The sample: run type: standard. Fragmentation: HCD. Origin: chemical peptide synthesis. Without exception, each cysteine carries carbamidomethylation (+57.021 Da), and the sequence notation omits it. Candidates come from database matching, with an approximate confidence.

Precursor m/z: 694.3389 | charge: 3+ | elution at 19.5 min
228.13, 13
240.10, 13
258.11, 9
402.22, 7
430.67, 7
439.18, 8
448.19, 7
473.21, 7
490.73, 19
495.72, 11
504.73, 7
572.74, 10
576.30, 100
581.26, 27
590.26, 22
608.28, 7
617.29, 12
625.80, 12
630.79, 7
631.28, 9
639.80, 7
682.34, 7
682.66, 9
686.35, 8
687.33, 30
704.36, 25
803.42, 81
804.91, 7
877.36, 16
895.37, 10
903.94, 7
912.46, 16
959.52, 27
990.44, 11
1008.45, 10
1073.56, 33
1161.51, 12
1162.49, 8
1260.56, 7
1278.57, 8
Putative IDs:
- EQNTGHNNINGVVQPSGTSK | 90%
Mods: none
Formula: C84H137N29O33
Monoisotopic mass: 2079.9934 Da
Precursor error: +0.7 ppm
Explained intensity: 86%
Cleavages seen: 9 of 19
Identified fragments: y6 576.30, y8 803.42, y11 1073.56, y7-NH3 687.33, b11-H2O^2 581.26, y10 959.52, y7 704.36, b11^2 590.26, y18^2 912.46, b8-H2O 877.36, int NI 228.13, b2-H2O 240.10, b11-H2O 1161.51, b9-H2O 990.44, b9-H2O^2 495.72, b8 895.37, b9 1008.45, b12-NH3^2 631.28, b2 258.11, y7-H2O 686.35, b12 1278.57, b8-H2O^2 439.18, b11-NH3 1162.49, b12-H2O^2 630.79, b12^2 639.80, b9^2 504.73, y16^2 804.91, b12-H2O 1260.56, y18-NH3^2 903.94, y8^2 402.22, b8^2 448.19